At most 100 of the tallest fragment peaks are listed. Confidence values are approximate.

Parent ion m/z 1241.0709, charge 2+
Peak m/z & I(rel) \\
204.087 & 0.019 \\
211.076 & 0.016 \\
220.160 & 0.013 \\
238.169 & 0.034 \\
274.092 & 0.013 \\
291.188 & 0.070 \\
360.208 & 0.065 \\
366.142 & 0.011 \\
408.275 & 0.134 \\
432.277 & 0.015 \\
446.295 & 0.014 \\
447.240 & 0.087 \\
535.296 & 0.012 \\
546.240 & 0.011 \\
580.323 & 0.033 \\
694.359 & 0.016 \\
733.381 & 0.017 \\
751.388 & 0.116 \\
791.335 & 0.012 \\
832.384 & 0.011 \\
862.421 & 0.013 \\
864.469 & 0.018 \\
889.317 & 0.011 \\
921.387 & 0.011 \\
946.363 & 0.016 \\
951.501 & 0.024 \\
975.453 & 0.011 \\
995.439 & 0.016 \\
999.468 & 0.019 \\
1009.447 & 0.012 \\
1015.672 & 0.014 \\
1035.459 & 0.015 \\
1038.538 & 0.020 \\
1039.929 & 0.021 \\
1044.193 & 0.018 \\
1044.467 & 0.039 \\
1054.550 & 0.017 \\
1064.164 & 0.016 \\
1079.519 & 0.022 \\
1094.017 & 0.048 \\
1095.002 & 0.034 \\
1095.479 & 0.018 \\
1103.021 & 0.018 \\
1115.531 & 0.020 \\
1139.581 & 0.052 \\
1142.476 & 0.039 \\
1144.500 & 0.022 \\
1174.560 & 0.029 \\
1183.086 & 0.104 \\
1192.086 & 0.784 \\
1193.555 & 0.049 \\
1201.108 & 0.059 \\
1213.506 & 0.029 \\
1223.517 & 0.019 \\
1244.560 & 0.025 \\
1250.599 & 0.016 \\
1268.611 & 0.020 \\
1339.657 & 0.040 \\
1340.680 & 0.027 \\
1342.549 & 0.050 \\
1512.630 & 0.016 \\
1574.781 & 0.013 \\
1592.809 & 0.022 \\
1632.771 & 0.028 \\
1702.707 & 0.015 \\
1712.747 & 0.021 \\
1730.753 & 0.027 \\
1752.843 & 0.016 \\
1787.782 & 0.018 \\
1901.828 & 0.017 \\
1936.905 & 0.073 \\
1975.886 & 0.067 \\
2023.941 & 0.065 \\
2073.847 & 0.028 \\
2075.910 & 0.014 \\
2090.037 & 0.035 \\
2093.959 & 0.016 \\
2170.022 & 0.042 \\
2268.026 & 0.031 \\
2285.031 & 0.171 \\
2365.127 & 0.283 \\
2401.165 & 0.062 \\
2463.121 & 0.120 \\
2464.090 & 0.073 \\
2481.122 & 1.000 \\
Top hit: R(+6.02)QS(+79.97)SPSC(+57.02)GPVAETSSIGNGDGISK(+4.03) (low) / R(+6.02)QSS(+79.97)PSC(+57.02)GPVAETSSIGNGDGISK(+4.03) (very low)
Same sequence; the site is what is uncertain.
From protein: Mitogen-activated protein kinase kinase kinase kinase 5 (MAP4K5, Q9Y4K4)
Location: 431-454
Neutral mass: 2480.127 Da
Peak identities for the leading candidate:
238.169  y2 +SK(+4.03)
408.275  y4 +GI
580.323  y6 +GD
694.359  y7 +N
751.388  y8 +G
864.469  y9 +I
951.501  y10 +S
1038.538  y11 +S
1139.581  y12 +T
1268.611  y13 +E
1339.657  y14 +A
1592.809  y17 +GPV
1752.843  y18 +C(+57.02)
1936.905  y20 +PS
2023.941  y21 +S
291.188  b2 +R(+6.02)Q
889.317  b7
946.363  b8 +G
1142.476  b10 +PV
1213.506  b11 +A
1342.549  b12 +E
1730.753  b16
1787.782  b17 +G
1901.828  b18 +N
2073.847  b20 +GD
220.160  y2-H2O
733.381  y8-H2O
1250.599  y13-H2O
1574.781  y17-H2O
360.208  b3-H3PO4
447.240  b4-H3PO4
1115.531  b11-H3PO4
1244.560  b12-H3PO4
1512.630  b14-H2O
1632.771  b16-H3PO4
1712.747  b16-H2O
1975.886  b20-H3PO4
1192.086  p-H3PO4^2
2481.122  p

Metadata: The sample analysed here came from Homo sapiens. The study asks why CD22BBz CAR T-cells respond poorly to antigen-low leukemia, using SILAC phosphoproteomics. CD22BBz CAR Jurkat cells were co-incubated for 15 minutes with NALM6 cells expressing wild-type or low CD22. Heavy and light CAR-Jurkat cells were mixed per replicate, with label-flip in two of four replicates. The digesting enzyme was trypsin. The experiment used Q Exactive HF-X as its mass spectrometer. Charge deconvolution was applied to those fragments whose charge was readable.